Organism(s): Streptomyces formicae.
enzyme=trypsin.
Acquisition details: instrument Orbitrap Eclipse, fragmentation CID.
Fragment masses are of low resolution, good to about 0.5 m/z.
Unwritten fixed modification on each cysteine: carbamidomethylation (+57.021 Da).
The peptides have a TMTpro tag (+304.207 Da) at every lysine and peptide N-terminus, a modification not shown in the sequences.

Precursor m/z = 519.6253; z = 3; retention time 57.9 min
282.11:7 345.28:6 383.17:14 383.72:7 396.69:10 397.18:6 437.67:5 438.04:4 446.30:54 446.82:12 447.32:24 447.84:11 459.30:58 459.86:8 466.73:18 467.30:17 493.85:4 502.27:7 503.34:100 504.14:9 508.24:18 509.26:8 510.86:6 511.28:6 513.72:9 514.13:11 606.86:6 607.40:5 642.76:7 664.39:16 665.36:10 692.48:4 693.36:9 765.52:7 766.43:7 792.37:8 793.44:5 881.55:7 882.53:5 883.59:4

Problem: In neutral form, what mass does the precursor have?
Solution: Subtract 1.00728 from the m/z and multiply the result by 3: 1555.854 Da.

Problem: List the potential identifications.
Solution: TETGVTGVYAVR, confident, 99%

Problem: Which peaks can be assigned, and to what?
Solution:
y3+ 345.28
y4+ 508.24
y5+ 607.40
y6+ 664.39
y7+ 765.52
y7++ 383.17
b4+ 693.36
b5+ 792.37
b5++ 396.69
b9++ 606.86
b7-H2O++ 466.73
p-H2O+++ 513.72
b5+ isotope 793.44

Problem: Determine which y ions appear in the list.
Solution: y3, y4, y5, y6 and y7.